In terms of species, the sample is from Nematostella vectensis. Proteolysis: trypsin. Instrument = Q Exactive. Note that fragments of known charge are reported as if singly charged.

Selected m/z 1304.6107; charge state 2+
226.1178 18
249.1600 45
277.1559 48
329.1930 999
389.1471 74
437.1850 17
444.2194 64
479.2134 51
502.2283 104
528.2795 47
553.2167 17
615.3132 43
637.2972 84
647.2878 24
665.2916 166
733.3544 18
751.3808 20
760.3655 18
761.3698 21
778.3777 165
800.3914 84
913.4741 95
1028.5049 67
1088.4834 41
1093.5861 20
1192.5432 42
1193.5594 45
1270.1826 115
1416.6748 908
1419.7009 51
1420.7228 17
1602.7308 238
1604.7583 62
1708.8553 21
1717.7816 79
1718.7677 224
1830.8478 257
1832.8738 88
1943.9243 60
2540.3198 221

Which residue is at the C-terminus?
R (arginine).

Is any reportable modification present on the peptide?
Negative.

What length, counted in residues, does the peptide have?
It contains 22 residues.

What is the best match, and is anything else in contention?
- YLSDWIIDGEPQYDLNELDPGR	99%

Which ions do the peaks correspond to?
226.1178 is int. PQ; 249.1600 is a2; 277.1559 is b2; 329.1930 is y3; 389.1471 is int. SDW; 444.2194 is y4; 479.2134 is b4; 502.2283 is int. LSDW; 528.2795 is int. DWII; 637.2972 is a5; 647.2878 is b5-H2O; 665.2916 is b5; 760.3655 is b6-H2O; 778.3777 is b6; 800.3914 is y7; 913.4741 is y8; 1028.5049 is y9; 1192.5432 is b10; 1416.6748 is y12; 1602.7308 is y14; 1717.7816 is y15; 1830.8478 is y16; 1943.9243 is y17

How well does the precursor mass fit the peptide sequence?
Calculation gives m/z 1304.6137, hence an error of -2.3 ppm.